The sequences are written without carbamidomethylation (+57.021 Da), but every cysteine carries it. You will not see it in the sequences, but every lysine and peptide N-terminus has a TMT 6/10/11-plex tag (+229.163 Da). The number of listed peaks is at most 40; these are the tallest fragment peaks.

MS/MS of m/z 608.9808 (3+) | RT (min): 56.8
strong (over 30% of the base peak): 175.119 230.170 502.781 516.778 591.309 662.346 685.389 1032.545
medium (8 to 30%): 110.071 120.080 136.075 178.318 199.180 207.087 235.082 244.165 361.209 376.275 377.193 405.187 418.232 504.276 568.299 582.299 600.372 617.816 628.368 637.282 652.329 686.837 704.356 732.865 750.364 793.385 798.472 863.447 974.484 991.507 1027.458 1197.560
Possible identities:
  MGPLGLD[Dehydrated]HMASSIER | probable
Mods: dehydration on D7
Elemental formula: C75[13C]4H130N21[15N]O23S2
Calculated monoisotopic mass: 1823.9225 Da
Precursor mass error: -1.1 ppm
Explained intensity: 74%
Bonds covered: 10 of 14
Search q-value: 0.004
Source protein: Heterogeneous nuclear ribonucleoprotein M (HNRNPM, P52272)
Residues: 457-471
Organism: Homo sapiens
Measured neutral mass: 1823.921 Da
Assigned peaks: imm H = 110.07; y1 = 175.12; internal-D[Dehydrated]H-CO = 207.09; tag ion = 230.17; internal-D[Dehydrated]H = 235.08; b1 = 361.21; internal-GLD[Dehydrated]H = 405.19; b2 = 418.23; y4 = 504.28; b8++ = 516.78; b9++ = 582.30; y5 = 591.31; a4 = 600.37; b10++ = 617.82; b4 = 628.37; b11-H2O++ = 652.33; y6 = 662.35; b5 = 685.39; y13++ = 704.36; y14++ = 732.87; y7 = 793.39; b6 = 798.47; y9 = 1027.46; b8 = 1032.55; y11 = 1197.56

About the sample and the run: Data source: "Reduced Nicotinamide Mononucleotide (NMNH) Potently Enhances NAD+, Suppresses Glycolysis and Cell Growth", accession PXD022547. Source species: Homo sapiens. Sample conditions: material: cultured cells. The protein sample was treated with trypsin for digestion. Instrument used: Orbitrap Fusion Lumos. Fragmentation used: HCD.